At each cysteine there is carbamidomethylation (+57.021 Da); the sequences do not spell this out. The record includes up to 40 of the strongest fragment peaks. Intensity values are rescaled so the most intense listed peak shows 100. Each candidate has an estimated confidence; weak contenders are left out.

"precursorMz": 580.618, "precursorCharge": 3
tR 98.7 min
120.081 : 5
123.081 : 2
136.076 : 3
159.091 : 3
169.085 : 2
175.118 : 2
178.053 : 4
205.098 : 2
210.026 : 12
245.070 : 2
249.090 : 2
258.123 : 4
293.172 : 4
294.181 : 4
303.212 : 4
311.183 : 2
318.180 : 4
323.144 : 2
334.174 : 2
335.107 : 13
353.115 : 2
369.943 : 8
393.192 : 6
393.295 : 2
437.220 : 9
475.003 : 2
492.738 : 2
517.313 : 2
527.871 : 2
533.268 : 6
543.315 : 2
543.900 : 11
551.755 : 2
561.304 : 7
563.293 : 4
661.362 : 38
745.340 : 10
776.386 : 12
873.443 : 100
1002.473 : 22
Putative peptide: FGLYAWEPDGSVDRK (firm)
Source protein: Glycoside hydrolase (CHLRE_03g171050v5, A0A2K3DX29)
Organism: Chlamydomonas reinhardtii
Residues the ladder does not order: F1-G2, Y4-W6, G10-S11, V12-D13, R14-K15
Ions assigned:
120.081 : 5 (Imm-F)
123.081 : 2 (unassigned)
136.076 : 3 (Imm-Y)
159.091 : 3 (Imm-W)
169.085 : 2 (unassigned)
175.118 : 2 (unassigned)
178.053 : 4 (unassigned)
205.098 : 2 (b2)
210.026 : 12 (unassigned)
245.070 : 2 (unassigned)
249.090 : 2 (unassigned)
258.123 : 4 (int AW)
293.172 : 4 (unassigned)
294.181 : 4 (unassigned)
303.212 : 4 (y2)
311.183 : 2 (unassigned)
318.180 : 4 (b3)
323.144 : 2 (unassigned)
334.174 : 2 (int GLY)
335.107 : 13 (unassigned)
353.115 : 2 (unassigned)
369.943 : 8 (unassigned)
393.192 : 6 (unassigned)
393.295 : 2 (unassigned)
437.220 : 9 (y8²⁺)
475.003 : 2 (unassigned)
492.738 : 2 (y9-H2O²⁺)
517.313 : 2 (y4)
527.871 : 2 (unassigned)
533.268 : 6 (unassigned)
543.315 : 2 (unassigned)
543.900 : 11 (unassigned)
551.755 : 2 (unassigned)
561.304 : 7 (unassigned)
563.293 : 4 (unassigned)
661.362 : 38 (y6)
745.340 : 10 (unassigned)
776.386 : 12 (y7)
873.443 : 100 (y8)
1002.473 : 22 (y9)

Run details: organism=Chlamydomonas reinhardtii. Sample conditions: material: isolated lipid droplets; treatment: nitrogen starvation; genotype: wild type. The peptides result from digestion with trypsin. Acquisition instrument: Q Exactive HF.